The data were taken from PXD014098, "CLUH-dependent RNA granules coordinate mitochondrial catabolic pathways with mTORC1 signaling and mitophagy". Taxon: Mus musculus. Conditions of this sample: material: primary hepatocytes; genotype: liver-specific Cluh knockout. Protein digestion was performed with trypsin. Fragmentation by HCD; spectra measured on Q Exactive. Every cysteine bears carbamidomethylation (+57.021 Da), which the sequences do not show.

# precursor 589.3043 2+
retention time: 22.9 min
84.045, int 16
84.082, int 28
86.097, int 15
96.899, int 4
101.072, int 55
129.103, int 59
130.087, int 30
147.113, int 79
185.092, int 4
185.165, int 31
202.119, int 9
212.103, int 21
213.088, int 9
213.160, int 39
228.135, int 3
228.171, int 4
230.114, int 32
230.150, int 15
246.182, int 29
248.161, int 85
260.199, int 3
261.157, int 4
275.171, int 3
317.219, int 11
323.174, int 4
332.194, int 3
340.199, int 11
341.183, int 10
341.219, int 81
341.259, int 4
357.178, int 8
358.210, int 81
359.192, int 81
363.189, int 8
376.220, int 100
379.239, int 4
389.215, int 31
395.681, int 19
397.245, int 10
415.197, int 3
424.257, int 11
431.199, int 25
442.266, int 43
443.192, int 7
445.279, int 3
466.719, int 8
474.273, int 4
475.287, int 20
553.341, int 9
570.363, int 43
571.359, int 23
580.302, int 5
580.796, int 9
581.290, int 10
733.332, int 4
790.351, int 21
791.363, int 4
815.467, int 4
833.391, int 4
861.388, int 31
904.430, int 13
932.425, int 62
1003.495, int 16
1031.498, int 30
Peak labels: y1 147.113, y2 246.182, y3 317.219, y5 445.279, b7 733.332, b8 790.351, b8++ 395.681, b9 861.388, b9++ 431.199, b10 932.425, b10++ 466.719, b11 1031.498, y1-H2O 129.103, y1-NH3 130.087, y2-H2O 228.171, y11-H2O 1003.495, a9 833.391, a10 904.430, precursor-H2O++ 580.302, precursor-NH3++ 580.796, Imm-E-H2O 84.045, Imm-K-NH3 84.082
Ranking:
- RGSETMAGAAVK, probability 90%
Share of listed intensity explained: 35% | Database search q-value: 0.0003 | Organism: Mus musculus | Neutral mass: 1176.594 Da | Residues whose order the peaks leave open: R1-A7